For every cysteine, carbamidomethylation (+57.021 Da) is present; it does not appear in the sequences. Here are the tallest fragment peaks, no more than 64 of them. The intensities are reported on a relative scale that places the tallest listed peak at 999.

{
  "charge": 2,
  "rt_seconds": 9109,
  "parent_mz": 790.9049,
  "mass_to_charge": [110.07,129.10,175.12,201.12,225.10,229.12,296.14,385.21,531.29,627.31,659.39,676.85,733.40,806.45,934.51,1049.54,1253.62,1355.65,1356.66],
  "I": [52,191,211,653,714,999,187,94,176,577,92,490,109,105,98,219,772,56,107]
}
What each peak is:
ion	m/z
y1+	175.12
y4+	531.29
y5+	659.39
y6+	806.45
y7+	934.51
y8+	1049.54
y10+	1253.62
y10++	627.31
y11++	676.85
y12++	733.40
b2+	229.12
b4+	385.21
a2+	201.12
Candidate sequences: {"DLVGFDQFKEVQR": "almost certain"}
Formula: C71H109N19O22
Theoretical neutral mass: 1579.7995 Da
Error: -2.7 ppm
Bonds covered: 10 of 12
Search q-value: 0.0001
Observed mass: 1579.795 Da
Residues the ladder does not order: E10-Q12

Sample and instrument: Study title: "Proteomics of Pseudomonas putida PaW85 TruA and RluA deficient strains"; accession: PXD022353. Species sampled: Pseudomonas putida KT2440. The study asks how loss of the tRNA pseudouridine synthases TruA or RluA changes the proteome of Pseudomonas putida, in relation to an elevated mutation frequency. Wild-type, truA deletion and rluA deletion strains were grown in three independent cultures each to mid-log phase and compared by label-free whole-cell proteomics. Sample details: strain: PaW85 (KT2440 isogenic); material: whole cells; genotype: rluA deletion; medium: M9 glucose + casamino acids; time: mid-log phase. Proteins were digested with trypsin. Instrument for these spectra: LTQ Orbitrap XL.